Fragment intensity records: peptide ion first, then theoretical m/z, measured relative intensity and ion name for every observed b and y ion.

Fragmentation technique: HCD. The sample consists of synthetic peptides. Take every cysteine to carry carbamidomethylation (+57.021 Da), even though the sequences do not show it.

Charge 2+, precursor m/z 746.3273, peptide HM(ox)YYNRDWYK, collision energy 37
147.113	43	y1
285.102	37	b2
310.176	30	y2
448.165	8	b3
496.255	14	y3
498.703	15	b7²⁺
611.282	8	y4
767.383	7	y5
881.426	20	y6
996.399	12	b7
1044.490	40	y7
1207.553	100	y8
1354.589	7	y9

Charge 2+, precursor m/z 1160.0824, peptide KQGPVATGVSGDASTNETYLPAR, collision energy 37
175.119	36	y1
257.161	18	b2
314.182	10	b3
343.209	84	y3
456.293	28	y4
510.303	8	b5
581.341	16	b6
619.356	19	y5
720.404	43	y6
849.446	12	y7
963.489	16	y8
1064.537	12	y9
1151.569	44	y10
1222.606	96	y11
1337.633	15	y12
1394.655	37	y13
1481.687	100	y14
1580.755	19	y15
1637.777	56	y16
1738.824	40	y17
1809.861	29	y18

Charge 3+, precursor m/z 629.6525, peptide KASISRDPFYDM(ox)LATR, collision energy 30
175.119	11	y1
200.139	12	b2
276.167	3	y2
287.171	2	b3
304.165	1	y5²⁺
347.204	9	y3
379.711	24	b7²⁺
400.255	1	b4
428.238	2	b8²⁺
443.210	2	y7²⁺
460.288	9	y4
487.287	1	b5
501.772	8	b9²⁺
565.271	8	y9²⁺
583.304	6	b10²⁺
607.323	16	y5
640.817	13	b11²⁺
700.835	2	y11²⁺
714.335	3	b12²⁺
722.350	13	y6
744.351	18	y12²⁺
758.416	9	b7
770.877	2	b13²⁺
800.893	11	y13²⁺
806.395	1	b14²⁺
844.409	92	y14²⁺
879.928	100	y15²⁺
885.413	14	y7
1002.537	3	b9
1032.482	1	y8
1129.535	10	y9